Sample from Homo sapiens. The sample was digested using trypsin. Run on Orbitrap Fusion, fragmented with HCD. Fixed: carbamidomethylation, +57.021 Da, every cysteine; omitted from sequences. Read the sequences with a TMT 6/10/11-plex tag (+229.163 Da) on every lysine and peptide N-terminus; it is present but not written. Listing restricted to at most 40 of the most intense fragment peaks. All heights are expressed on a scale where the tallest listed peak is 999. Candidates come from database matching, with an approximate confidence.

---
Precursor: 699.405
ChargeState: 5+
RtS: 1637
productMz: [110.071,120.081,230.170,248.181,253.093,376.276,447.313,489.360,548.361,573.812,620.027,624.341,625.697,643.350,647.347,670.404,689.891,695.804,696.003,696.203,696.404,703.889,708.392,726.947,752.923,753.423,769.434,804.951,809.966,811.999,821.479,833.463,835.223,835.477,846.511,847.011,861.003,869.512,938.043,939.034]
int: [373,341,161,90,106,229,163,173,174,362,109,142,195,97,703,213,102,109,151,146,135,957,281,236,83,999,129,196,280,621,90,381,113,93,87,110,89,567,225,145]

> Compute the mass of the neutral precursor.
The value is 3491.989 Da, the product of (m/z − 1.00728) and 5.

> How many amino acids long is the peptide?
Length: 22 residues.

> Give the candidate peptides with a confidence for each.
* SDKNNEFIVIHN[+0.9840]GIITNYKDLK (confidence 95%)

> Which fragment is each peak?
110.071 -> immonium H; 120.081 -> immonium F; 230.170 -> cleaved tag; 253.093 -> internal HN[+0.9840]; 376.276 -> y1; 489.360 -> y2; 573.812 -> b6++; 624.341 -> b12+++; 625.697 -> y12+++; 643.350 -> b13+++; 647.347 -> b7++; 670.404 -> y7++; 695.804 -> prec-H2O^5; 696.003 -> prec-NH3^5; 696.203 -> prec-NH3^5 iso1; 696.404 -> prec-NH3^5 iso2; 703.889 -> b8++; 726.947 -> y8++; 753.423 -> b9++; 809.966 -> b10++; 811.999 -> y10++; 861.003 -> y11-NH3++; 869.512 -> y11++; 938.043 -> y12++